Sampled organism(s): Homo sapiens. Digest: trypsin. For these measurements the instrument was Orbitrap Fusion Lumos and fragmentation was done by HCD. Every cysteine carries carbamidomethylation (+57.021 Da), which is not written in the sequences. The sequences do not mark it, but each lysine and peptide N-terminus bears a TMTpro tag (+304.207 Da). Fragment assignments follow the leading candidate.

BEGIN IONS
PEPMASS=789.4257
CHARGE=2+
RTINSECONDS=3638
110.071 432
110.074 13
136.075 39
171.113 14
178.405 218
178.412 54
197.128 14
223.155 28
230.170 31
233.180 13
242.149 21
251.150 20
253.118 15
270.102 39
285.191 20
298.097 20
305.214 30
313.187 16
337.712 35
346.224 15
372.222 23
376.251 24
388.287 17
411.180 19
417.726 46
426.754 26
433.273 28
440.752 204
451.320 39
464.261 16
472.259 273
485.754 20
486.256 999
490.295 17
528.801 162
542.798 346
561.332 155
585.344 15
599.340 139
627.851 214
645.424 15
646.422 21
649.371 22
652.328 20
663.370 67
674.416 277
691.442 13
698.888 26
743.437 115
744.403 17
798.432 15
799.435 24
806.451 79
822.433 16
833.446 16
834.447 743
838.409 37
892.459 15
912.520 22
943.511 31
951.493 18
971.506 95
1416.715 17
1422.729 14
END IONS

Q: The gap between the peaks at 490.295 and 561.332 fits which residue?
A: Subtraction gives 71.037, which matches the residue mass of alanine (A) (71.037).

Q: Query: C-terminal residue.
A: Y, tyrosine.

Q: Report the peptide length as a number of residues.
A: The peptide has 13 residues.

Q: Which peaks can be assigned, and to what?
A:
y2 +AY	253.118
y7	744.403
b1 +A	376.251
b2 +G	433.273
b3 +G	490.295
b4 +A	561.332
b5 +L	674.416
b6 +C	834.447
b7 +H	971.506
b7++	486.256
b8++ +I	542.798
b9++ +L	599.340
b10++ +G	627.851
b11++ +A	663.370
b12++ +A	698.888
a5	646.422
a6	806.451
a7	943.511
int LG	171.113
int HI-CO	223.155
int GAL	242.149
int HI	251.150
int CH-CO	270.102
int CH	298.097
int LGAA	313.187
int LCH	411.180
imm(H)	110.071
imm(Y)	136.075
tag ion	305.214

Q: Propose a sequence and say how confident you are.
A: {"AGGALCHILGAAY": 0.99}

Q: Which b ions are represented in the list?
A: b1, b2, b3, b4, b5, b6, b7, b8, b9, b10, b11 and b12.

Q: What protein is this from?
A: SWI/SNF complex subunit SMARCC1 (SMARCC1, Q92922), residues 114 to 126.

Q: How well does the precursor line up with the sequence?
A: A theoretical m/z of 789.4251 puts the error at +0.8 ppm.